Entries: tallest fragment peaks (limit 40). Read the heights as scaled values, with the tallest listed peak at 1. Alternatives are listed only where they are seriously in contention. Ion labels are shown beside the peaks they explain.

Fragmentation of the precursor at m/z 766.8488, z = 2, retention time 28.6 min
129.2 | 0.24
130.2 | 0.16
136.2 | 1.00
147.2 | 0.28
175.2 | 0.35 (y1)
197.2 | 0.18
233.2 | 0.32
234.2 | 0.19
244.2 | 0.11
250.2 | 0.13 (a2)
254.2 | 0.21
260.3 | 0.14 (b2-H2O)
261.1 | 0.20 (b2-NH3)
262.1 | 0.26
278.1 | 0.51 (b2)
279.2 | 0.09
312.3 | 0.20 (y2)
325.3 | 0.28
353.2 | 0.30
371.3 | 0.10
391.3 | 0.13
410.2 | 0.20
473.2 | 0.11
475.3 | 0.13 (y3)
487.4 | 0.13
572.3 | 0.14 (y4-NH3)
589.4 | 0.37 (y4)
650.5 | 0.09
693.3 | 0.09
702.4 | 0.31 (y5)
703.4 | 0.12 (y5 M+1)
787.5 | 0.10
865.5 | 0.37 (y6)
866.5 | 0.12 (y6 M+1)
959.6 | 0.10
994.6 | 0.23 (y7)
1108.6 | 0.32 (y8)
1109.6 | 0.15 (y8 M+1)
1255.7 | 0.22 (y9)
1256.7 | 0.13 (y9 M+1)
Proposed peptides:
* YNFNEYINYHR, probability 99%
Error: -0.9 ppm; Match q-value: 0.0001; Taxon: Apis mellifera; Order taken from the database: Y1-N2

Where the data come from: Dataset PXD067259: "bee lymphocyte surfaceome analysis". Sample from Apis mellifera. Recorded for this sample: material: hemocytes; extract: cell-surface tryptic shaving peptides. The proteins were cleaved with trypsin. Recorded with HCD fragmentation (instrument: Orbitrap Exploris 240). Fragment masses are of low resolution, good to about 0.5 m/z.